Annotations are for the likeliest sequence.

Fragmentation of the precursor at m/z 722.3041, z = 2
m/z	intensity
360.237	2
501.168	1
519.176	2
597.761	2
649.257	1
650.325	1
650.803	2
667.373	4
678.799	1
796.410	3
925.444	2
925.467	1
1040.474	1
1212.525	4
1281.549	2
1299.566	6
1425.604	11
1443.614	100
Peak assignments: 360.237 -> y3 +GRK; 667.373 -> y6 +GSY; 796.410 -> y7 +E; 925.444 -> y8 +E; 1040.474 -> y9 +D; 1212.525 -> y11 +GD; 1299.566 -> y12 +S; 678.799 -> y13^2 +G; 519.176 -> b6; 649.257 -> b13^2; 650.325 -> y6-NH3; 597.761 -> y11-H2O^2; 1281.549 -> y12-H2O; 501.168 -> b6-H2O; 1443.614 -> p
Peptide candidates: {"SGSGDDEEGSYGRK": 0.99}
PTMs: none | Elemental formula: C56H86N18O27 | Calculated monoisotopic mass: 1442.5910 Da | Error: +1.8 ppm | Backbone bonds with an ion: 9 of 13 | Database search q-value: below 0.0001 | Measured neutral mass: 1442.594 Da

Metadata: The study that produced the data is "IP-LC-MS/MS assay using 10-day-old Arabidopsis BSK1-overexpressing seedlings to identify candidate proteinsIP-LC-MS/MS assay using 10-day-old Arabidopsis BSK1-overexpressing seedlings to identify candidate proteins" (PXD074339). Species of origin: Arabidopsis thaliana. Sample conditions: material: seedlings; time: 10 days; extract: anti-GFP immunoprecipitation. Enzyme: trypsin. How were the spectra acquired? On timsTOF Pro, using CID.